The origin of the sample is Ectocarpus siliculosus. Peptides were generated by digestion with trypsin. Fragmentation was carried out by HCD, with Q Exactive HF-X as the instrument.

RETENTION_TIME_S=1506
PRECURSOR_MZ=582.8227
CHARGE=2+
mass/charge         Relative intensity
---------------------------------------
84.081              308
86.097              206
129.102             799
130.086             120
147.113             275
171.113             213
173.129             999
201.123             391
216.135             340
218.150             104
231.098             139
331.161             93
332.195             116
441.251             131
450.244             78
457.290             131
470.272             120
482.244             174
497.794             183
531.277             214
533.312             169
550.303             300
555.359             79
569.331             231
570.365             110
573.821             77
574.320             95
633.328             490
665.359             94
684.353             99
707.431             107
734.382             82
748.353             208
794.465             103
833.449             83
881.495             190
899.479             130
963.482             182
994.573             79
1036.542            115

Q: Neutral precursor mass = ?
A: 1163.631 Da, the result of (m/z minus 1.00728) times 2.

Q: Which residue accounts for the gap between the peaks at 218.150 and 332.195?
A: Gap: 114.045 | Match: asparagine (N) | Residue mass: 114.043

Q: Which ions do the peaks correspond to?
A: 147.113 is y1 +K; 218.150 is y2 +A; 332.195 is y3 +N; 665.359 is y6 +YAV; 1036.542 is y10; 734.382 is b7; 833.449 is b8 +V; 129.102 is y1-H2O; 130.086 is y1-NH3; 201.123 is y2-NH3; 573.821 is p-H2O++; 84.081 is imm K-NH3; 86.097 is imm L/I; 574.320 is p-H2O++ iso1

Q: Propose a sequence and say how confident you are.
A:
1. KGNSLYAVNAK: 99%
Probably mixed in: VALSSHLGRPK/2 at m/z 582.85, with 171.113 is b2; 457.290 is y4; 707.431 is y6; 794.465 is y7; 881.495 is y8; 994.573 is y9